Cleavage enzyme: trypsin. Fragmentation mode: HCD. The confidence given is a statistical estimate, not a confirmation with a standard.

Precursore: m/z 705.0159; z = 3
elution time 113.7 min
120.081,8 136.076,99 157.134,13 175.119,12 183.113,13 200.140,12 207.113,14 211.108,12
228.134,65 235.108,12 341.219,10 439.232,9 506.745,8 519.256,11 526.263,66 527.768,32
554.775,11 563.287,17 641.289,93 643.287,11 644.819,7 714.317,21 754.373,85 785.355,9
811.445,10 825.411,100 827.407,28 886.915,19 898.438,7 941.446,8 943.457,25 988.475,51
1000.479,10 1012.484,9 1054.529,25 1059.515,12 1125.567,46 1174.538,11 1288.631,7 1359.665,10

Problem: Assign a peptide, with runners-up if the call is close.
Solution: LNIARNEQDAYAIN[+0.9840]SYTR [99%]

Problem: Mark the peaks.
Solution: Y immonium (136.076), y1 (175.119), a2 (200.140), internal-AY-CO (207.113), b2-NH3 (211.108), b2 (228.134), internal-AY (235.108), b3 (341.219), y3 (439.232), b9-NH3^2+ (519.256), y4 (526.263), b9^2+ (527.768), b10-NH3^2+ (554.775), b10^2+ (563.287), y5 (641.289), y11-NH3^2+ (643.287), b11^2+ (644.819), y6 (754.373), b7 (811.445), y7 (825.411), y15^2+ (886.915), y16^2+ (943.457), y8 (988.475), y17^2+ (1000.479), b9 (1054.529), y9 (1059.515), b10 (1125.567), y10 (1174.538), b11 (1288.631), b12 (1359.665)

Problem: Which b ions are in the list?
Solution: b2, b3, b7, b9, b10, b11 and b12.

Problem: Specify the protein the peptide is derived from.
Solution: Acetyl-CoA acetyltransferase, mitochondrial (ACAT1, P24752), residues 204 to 221.